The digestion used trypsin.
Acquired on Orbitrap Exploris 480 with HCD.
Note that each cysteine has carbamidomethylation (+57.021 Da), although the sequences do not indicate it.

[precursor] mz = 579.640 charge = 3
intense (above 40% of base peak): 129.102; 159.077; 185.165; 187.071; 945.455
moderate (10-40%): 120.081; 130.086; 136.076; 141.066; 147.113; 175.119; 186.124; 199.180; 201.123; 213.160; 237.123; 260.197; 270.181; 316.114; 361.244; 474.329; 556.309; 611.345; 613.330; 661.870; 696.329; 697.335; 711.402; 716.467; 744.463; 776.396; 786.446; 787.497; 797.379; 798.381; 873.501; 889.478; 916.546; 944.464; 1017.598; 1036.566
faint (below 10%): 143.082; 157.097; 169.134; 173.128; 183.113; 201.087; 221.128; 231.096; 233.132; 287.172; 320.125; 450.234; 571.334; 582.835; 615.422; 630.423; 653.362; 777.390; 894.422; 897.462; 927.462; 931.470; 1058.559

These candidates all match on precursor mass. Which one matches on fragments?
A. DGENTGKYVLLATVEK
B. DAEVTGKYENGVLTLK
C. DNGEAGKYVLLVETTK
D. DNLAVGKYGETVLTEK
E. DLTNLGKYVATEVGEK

B, namely DAEVTGKYENGVLTLK.

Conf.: high
Explained peaks: 129.102 (y1-H2O), 130.086 (y1-NH3), 136.076 (imm(Y)), 147.113 (y1), 159.077 (a2), 187.071 (b2), 260.197 (y2), 270.181 (GVL internal), 287.172 (TGK internal), 316.114 (b3), 361.244 (y3), 450.234 (TGKY internal), 474.329 (y4), 582.835 (y10++), 611.345 (y11++), 630.423 (y6), 653.362 (y12-NH3++), 661.870 (y12++), 711.402 (y13++), 744.463 (y7), 873.501 (y8), 1036.566 (y9)
Apparently also in the isolation window: AATEATTLILR/2 at m/z 580.34, with 143.082 (b2), 175.119 (y1), 615.422 (y5), 716.467 (y6), 916.546 (y8), 1017.598 (y9)